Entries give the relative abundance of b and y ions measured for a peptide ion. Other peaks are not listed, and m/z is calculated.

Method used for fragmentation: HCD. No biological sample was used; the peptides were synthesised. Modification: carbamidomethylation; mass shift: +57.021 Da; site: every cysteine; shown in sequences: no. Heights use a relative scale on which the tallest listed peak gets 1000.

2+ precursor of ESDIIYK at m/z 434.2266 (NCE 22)
<pre>
	147.113 ... 240 y1+
	217.082 ... 20 b2+
	268.676 ... 10 y4++
	310.176 ... 810 y2+
	326.189 ... 20 y5++
	369.705 ... 30 y6++
	423.260 ... 1000 y3+
	536.344 ... 120 y4+
	651.371 ... 200 y5+
	738.403 ... 60 y6+
</pre>

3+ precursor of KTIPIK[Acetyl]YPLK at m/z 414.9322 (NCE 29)
<pre>
	147.113 ... 240 y1+
	179.128 ... 50 y3++
	220.647 ... 20 b4++
	230.150 ... 30 b2+
	260.197 ... 160 y2+
	260.660 ... 60 y4++
	343.234 ... 500 b3+
	345.713 ... 50 y5++
	357.250 ... 1000 y3+
	362.242 ... 30 b6++
	440.287 ... 300 b4+
	450.781 ... 90 y7++
	520.313 ... 650 y4+
	553.371 ... 130 b5+
	690.419 ... 640 y5+
	723.476 ... 80 b6+
	803.503 ... 60 y6+
	886.540 ... 20 b7+
	900.555 ... 20 y7+
</pre>

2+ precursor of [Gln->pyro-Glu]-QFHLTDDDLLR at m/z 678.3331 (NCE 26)
<pre>
	175.119 ... 100 y1+
	288.203 ... 30 y2+
	396.167 ... 880 b3+
	401.287 ... 160 y3+
	509.251 ... 430 b4+
	516.314 ... 120 y4+
	549.283 ... 380 y9++
	610.298 ... 140 b5+
	631.341 ... 130 y5+
	725.325 ... 80 b6+
	746.368 ... 270 y6+
	840.352 ... 60 b7+
	847.416 ... 1000 y7+
	955.379 ... 100 b8+
	960.500 ... 480 y8+
	1068.463 ... 40 b9+
	1097.559 ... 10 y9+
	1181.547 ... 40 b10+
</pre>

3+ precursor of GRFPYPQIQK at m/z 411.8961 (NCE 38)
<pre>
	147.113 ... 110 y1+
	214.130 ... 470 b2+
	275.171 ... 80 y2+
	307.187 ... 30 y5++
	361.198 ... 1000 b3+
	388.255 ... 110 y3+
	458.251 ... 50 b4+
	516.314 ... 40 y4+
	613.367 ... 140 y5+
	621.314 ... 100 b5+
</pre>

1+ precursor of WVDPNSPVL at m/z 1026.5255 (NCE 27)
<pre>
	328.223 ... 430 y3+
	401.182 ... 100 b3+
	415.255 ... 210 y4+
	612.278 ... 90 b5+
	626.351 ... 1000 y6+
	699.310 ... 680 b6+
	741.378 ... 510 y7+
	796.362 ... 90 b7+
	895.431 ... 230 b8+
</pre>

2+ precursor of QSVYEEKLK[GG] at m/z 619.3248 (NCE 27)
<pre>
	216.098 ... 250 b2+
	261.156 ... 350 y1+
	315.166 ... 180 b3+
	374.240 ... 170 y2+
	462.245 ... 140 y6++
	478.230 ... 50 b4+
	502.335 ... 250 y3+
	631.377 ... 520 y4+
	760.420 ... 590 y5+
	923.483 ... 1000 y6+
	977.494 ... 110 b8+
	1022.552 ... 330 y7+
	1109.584 ... 190 y8+
</pre>

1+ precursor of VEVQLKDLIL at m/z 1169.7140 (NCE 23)
<pre>
	456.245 ... 40 b4+
	569.329 ... 140 b5+
	601.392 ... 60 y5+
	697.424 ... 80 b6+
	714.476 ... 40 y6+
	812.451 ... 130 b7+
	842.535 ... 30 y7+
	925.535 ... 460 b8+
	941.603 ... 30 y8+
	1038.619 ... 1000 b9+
</pre>

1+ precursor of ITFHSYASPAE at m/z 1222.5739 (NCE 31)
<pre>
	316.150 ... 400 y3+
	499.266 ... 760 b4+
	586.298 ... 980 b5+
	749.362 ... 630 b6+
	820.399 ... 1000 b7+
	861.374 ... 220 y8+
	907.431 ... 740 b8+
	1075.521 ... 160 b10+
</pre>

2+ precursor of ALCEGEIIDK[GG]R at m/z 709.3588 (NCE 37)
<pre>
	175.119 ... 250 y1+
	185.128 ... 120 b2+
	345.159 ... 110 b3+
	417.257 ... 1000 y2+
	532.284 ... 240 y3+
	645.368 ... 370 y4+
	660.266 ... 20 b6+
	758.452 ... 390 y5+
	887.495 ... 150 y6+
	944.516 ... 740 y7+
	1073.559 ... 370 y8+
	1233.589 ... 230 y9+
</pre>

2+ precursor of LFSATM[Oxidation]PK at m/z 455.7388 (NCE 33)
<pre>
	147.113 ... 150 y1+
	244.166 ... 500 y2+
	261.160 ... 150 b2+
	348.192 ... 20 b3+
	391.201 ... 100 y3+
	492.249 ... 160 y4+
	563.286 ... 180 y5+
	650.318 ... 1000 y6+
	797.386 ... 240 y7+
</pre>

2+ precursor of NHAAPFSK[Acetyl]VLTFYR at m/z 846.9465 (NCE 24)
<pre>
	175.119 ... 20 y1+
	252.109 ... 430 b2+
	323.146 ... 410 b3+
	338.182 ... 20 y2+
	394.183 ... 660 b4+
	485.251 ... 20 y3+
	586.298 ... 50 y4+
	638.305 ... 20 b6+
	650.358 ... 30 y10++
	685.877 ... 30 y11++
	699.382 ... 40 y5+
	789.925 ... 140 y13++
	798.451 ... 30 y6+
	895.442 ... 20 b8+
	968.556 ... 20 y7+
	994.510 ... 20 b9+
	1055.588 ... 50 y8+
	1107.595 ... 30 b10+
	1202.657 ... 30 y9+
	1208.642 ... 10 b11+
	1299.710 ... 1000 y10+
	1370.747 ... 390 y11+
	1441.784 ... 350 y12+
</pre>

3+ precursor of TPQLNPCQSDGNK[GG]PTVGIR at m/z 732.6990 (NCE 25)
<pre>
	175.119 ... 100 y1+
	199.108 ... 80 b2+
	321.700 ... 60 y6++
	345.224 ... 160 y3+
	440.250 ... 60 b4+
	442.769 ... 140 y7++
	499.791 ... 60 y8++
	528.301 ... 130 y9++
	554.293 ... 350 b5+
	629.331 ... 60 y11++
	642.393 ... 1000 y6+
	773.376 ... 60 y13++
	777.852 ... 190 b13++
	811.377 ... 90 b7+
	821.902 ... 580 y14++
	878.923 ... 360 y15++
	884.531 ... 70 y7+
	935.465 ... 70 y16++
	999.495 ... 80 y17++
	1141.494 ... 90 b10+
	1257.655 ... 80 y11+
</pre>